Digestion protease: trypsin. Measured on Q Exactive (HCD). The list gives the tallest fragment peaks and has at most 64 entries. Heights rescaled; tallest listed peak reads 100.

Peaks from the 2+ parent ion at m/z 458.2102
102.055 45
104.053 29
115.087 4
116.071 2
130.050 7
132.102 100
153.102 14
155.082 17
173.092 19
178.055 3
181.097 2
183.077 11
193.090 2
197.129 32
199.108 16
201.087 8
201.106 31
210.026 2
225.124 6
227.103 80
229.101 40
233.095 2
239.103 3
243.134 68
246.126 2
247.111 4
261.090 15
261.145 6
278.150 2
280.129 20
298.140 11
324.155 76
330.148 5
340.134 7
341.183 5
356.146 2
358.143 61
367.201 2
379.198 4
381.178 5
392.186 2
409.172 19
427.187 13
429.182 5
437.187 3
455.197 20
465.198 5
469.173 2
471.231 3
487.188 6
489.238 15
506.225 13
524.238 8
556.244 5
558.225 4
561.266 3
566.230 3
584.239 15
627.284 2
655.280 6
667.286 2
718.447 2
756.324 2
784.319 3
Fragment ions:
- y1 +L, 132.102
- y2 +E, 261.145
- y3 +M, 392.186
- y4 +P, 489.238
- b2 +EA, 201.087
- b3 +P, 298.140
- b4 +E, 427.187
- b5 +P, 524.238
- b6 +M, 655.280
- b7 +E, 784.319
- y2-H2O, 243.134
- y4-H2O, 471.231
- b2-H2O, 183.077
- b3-H2O, 280.129
- b4-H2O, 409.172
- b5-H2O, 506.225
- a1, 102.055
- a2, 173.092
- a6, 627.284
- a7, 756.324
- int PE-CO, 199.108
- int PM-CO, 201.106
- int PE, 227.103
- int PM, 229.101
- int ME-CO, 233.095
- int ME, 261.090
- int PEP, 324.155
- int EPM-H2O, 340.134
- int EPM, 358.143
- int PEPM, 455.197
- int EPME, 487.188
- int PEPME, 584.239
- imm(M), 104.053
Top hit: EAPEPMEL 99%
PTMs: none
Molecular formula: C39H62N8O15S
Precursor mass error: +0.3 ppm
Matched intensity: 83%
Bond coverage: 6 of 7
From protein: Signal transducer and activator of transcription 1-alpha/beta (STAT1, P42224)
Protein's organism: Homo sapiens
Specificity: one end was not made by the enzyme
Order taken from the database: E1-A2